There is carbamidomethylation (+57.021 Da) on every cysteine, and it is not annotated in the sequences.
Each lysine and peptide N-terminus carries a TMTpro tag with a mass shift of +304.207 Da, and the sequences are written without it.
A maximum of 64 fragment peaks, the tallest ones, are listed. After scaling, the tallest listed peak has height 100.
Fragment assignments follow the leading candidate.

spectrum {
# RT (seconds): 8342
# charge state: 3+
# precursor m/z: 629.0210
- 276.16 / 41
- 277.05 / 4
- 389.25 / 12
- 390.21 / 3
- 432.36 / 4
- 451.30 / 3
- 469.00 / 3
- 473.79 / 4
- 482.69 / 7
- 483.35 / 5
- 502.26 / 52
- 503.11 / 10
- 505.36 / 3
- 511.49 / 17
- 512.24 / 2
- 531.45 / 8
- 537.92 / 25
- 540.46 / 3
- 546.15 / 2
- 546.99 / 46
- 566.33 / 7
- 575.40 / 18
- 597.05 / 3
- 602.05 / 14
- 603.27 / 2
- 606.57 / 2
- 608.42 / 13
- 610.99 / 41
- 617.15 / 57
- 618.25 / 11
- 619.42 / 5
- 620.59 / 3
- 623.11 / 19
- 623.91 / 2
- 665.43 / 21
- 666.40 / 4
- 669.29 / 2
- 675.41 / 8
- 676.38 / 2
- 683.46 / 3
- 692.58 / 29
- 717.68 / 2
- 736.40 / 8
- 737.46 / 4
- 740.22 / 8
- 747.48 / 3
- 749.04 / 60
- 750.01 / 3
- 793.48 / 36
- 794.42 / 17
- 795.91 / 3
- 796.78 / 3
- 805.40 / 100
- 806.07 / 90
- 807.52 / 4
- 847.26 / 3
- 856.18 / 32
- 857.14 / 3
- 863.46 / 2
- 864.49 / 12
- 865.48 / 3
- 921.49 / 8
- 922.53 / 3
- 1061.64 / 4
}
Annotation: 276.16 [y2 +TR] | 389.25 [y3 +L] | 502.26 [y4 +I] | 665.43 [y5 +Y] | 736.40 [y6 +A] | 793.48 [y7 +G] | 864.49 [y8 +A] | 921.49 [y9 +G] | 540.46 [y11++ +GT] | 747.48 [y15++] | 505.36 [b2 +SI] | 675.41 [b4 +IG] | 863.46 [b6 +MG] | 511.49 [b8++ +TG] | 546.99 [b9++ +A] | 575.40 [b10++ +G] | 610.99 [b11++ +A] | 692.58 [b12++ +Y] | 749.04 [b13++ +I] | 805.40 [b14++ +L] | 856.18 [b15++ +T] | 531.45 [y11-H2O++] | 537.92 [b9-H2O++] | 566.33 [b10-H2O++] | 602.05 [b11-H2O++] | 623.11 [prec-H2O+++] | 390.21 [y3 M+1] | 503.11 [y4 M+1] | 666.40 [y5 M+1] | 676.38 [b4 M+1] | 737.46 [y6 M+1] | 794.42 [y7 M+1] | 865.48 [y8 M+1] | 922.53 [y9 M+1]
Candidate: SIIGMGTGAGAYILTR
Confidence: confident, 99%
Elemental formula: C77[13C]7H142N20[15N]2O24S
Explained intensity: 72%
Cleavages seen: 14 of 15
Protein match: Protein NDRG1 (NDRG1, Q92597)
Location: 133-148
Measured neutral mass: 1884.041 Da

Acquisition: Derived from Homo sapiens. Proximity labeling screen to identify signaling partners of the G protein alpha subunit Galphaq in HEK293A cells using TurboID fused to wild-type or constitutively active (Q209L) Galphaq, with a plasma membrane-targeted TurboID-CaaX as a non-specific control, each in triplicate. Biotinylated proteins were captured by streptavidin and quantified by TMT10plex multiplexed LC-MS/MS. Conditions of this sample: strain: HEK293A; material: cells; extract: streptavidin pulldown of biotinylated proteins; multiplexed conditions: Galphaq(Q209L)-TurboID, Galphaq(wild type)-TurboID, TurboID-CaaX control. The peptides result from digestion with trypsin. Acquired on Orbitrap Fusion with CID. Fragments were measured at unit resolution, so match them within 0.5 m/z.